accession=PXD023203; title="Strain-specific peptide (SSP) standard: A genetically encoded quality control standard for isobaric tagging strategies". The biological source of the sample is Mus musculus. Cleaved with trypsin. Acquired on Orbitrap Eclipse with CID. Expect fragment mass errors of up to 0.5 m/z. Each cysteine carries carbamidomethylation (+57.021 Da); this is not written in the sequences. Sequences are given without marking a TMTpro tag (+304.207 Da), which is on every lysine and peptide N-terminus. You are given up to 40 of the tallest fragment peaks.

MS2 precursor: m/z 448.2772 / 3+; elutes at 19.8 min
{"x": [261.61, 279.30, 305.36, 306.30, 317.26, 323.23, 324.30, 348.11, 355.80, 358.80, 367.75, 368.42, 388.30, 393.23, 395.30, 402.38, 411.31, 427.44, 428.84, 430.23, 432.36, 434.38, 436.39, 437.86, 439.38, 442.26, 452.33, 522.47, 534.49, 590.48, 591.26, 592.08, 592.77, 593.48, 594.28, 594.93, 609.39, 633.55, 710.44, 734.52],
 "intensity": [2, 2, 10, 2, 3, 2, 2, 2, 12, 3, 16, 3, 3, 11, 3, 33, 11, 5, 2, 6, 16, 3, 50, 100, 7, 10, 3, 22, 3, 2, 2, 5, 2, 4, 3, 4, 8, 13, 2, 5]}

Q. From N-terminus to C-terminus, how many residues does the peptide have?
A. Length: 8 residues.

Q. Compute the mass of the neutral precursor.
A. It comes to 1341.810 Da, via (m/z − 1.00728) × 3.

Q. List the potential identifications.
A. GTAVTSAK - 95%

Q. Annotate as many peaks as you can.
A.
305.36	y3++
317.26	b4++
355.80	y4++
367.75	b5++
402.38	b6-H2O++
411.31	b6++
434.38	y1-NH3+
437.86	b7-H2O++
522.47	y2+
534.49	b3+
609.39	y3+
633.55	b4+
710.44	y4+
734.52	b5+

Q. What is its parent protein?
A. Serine hydrolase BPHL (Bphl, Q8R164), residues 36 to 43.

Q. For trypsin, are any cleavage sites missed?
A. The peptide contains none.

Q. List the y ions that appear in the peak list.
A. y2, y3 and y4.